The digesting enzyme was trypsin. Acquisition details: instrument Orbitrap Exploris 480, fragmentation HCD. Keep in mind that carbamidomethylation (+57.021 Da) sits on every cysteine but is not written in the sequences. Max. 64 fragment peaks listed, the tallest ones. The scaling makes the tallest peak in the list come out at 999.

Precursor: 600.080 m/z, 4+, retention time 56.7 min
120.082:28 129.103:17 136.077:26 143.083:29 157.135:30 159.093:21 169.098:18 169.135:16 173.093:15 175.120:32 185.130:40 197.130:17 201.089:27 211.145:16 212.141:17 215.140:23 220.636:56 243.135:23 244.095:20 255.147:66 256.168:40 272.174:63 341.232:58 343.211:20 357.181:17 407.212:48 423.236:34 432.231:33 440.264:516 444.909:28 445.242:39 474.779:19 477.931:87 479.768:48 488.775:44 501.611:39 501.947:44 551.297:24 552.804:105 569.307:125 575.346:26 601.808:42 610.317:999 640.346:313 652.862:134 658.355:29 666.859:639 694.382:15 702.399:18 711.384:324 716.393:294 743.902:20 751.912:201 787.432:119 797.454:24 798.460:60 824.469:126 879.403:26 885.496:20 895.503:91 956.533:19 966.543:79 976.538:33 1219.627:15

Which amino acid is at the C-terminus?
Arginine, i.e. R.

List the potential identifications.
RALPHSNSLQDLVAALAAEPAPR
Chance of being right: 0.99

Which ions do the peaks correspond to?
175.120 (y1), 272.174 (y2), 343.211 (y3), 440.264 (y4), 220.636 (y4++), 569.307 (y5), 640.346 (y6), 711.384 (y7), 824.469 (y8), 895.503 (y9), 966.543 (y10), 341.232 (b3), 575.346 (b5), 432.231 (b8++), 976.538 (b9), 488.775 (b9++), 552.804 (b10++), 1219.627 (b11), 610.317 (b11++), 407.212 (b11+++), 666.859 (b12++), 444.909 (b12+++), 716.393 (b13++), 477.931 (b13+++), 751.912 (b14++), 501.611 (b14+++), 787.432 (b15++), 255.147 (y2-NH3), 423.236 (y4-NH3), 551.297 (y5-H2O), 479.768 (b9-H2O++), 601.808 (b11-NH3++), 143.083 (internal AA), 157.135 (internal AL-CO), 169.098 (internal PA), 173.093 (internal AE-CO), 185.130 (internal AL), 201.089 (internal AE), 211.145 (internal LP), 244.095 (internal QD), 256.168 (internal AAL), 357.181 (internal LQD), 445.242 (b12+++ iso1), 501.947 (b14+++ iso1)

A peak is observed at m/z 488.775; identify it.
Assignment for m/z 488.775: b9++, i.e. the first 9 residues (RALPHSNSL), charge 2+.

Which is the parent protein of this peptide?
Uncharacterized protein LOC113496765 (LOC113496765, A0A7E5VU75), residues 125 to 147; the same sequence is also encoded elsewhere (other genes: 1).